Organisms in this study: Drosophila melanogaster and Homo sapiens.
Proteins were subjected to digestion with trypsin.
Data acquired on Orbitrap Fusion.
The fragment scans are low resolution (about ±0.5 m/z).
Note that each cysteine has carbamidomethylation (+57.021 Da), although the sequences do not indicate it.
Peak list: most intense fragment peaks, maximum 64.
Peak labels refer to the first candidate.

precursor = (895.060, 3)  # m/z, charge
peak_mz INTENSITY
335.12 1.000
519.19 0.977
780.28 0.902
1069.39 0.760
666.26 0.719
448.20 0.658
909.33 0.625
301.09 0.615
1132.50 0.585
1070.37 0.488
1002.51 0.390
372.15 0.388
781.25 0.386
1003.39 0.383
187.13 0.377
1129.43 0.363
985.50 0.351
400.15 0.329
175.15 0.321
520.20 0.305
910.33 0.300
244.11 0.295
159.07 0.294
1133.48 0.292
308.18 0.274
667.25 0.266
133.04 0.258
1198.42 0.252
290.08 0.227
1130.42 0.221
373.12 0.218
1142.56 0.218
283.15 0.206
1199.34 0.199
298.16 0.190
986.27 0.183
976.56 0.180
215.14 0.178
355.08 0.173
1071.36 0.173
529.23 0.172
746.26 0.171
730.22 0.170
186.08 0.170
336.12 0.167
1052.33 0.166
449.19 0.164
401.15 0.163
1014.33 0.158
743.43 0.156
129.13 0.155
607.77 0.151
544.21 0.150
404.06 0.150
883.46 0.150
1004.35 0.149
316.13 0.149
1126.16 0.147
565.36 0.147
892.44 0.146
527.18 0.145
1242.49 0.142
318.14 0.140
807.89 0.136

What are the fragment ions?
y_1 +R at 175.15, y_2 +C at 335.12, y_3 +I at 448.20, y_4 +A at 519.19, y_5 +F at 666.26, y_6 +N at 780.28, y_7 +E at 909.33, y_8 +C at 1069.39, y_9 +E at 1198.42, y_15 2+ at 985.50, y_17 2+ +WQ at 1142.56, b_2 +VS at 187.13, b_3 +N at 301.09, b_4 +V at 400.15, b_8 at 1014.33, b_9 +D at 1129.43, b_9 2+ at 565.36, b_10 +I at 1242.49, b_12 2+ +NE at 743.43, b_13 2+ +E at 807.89, y_2-NH3 at 318.14, y_8-NH3 at 1052.33, b_3-H2O at 283.15, immonium W at 159.07, y_3 M+1 at 449.19, y_4 M+1 at 520.20, y_5 M+1 at 667.25, y_6 M+1 at 781.25, y_7 M+1 at 910.33, y_8 M+1 at 1070.37, b_9 M+1 at 1130.42, y_9 M+1 at 1199.34

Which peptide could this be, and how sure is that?
VSNVWQHYDINEECENFAICR
Estimated probability: 99%

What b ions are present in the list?
b2, b3, b4, b8, b9, b10, b12 and b13.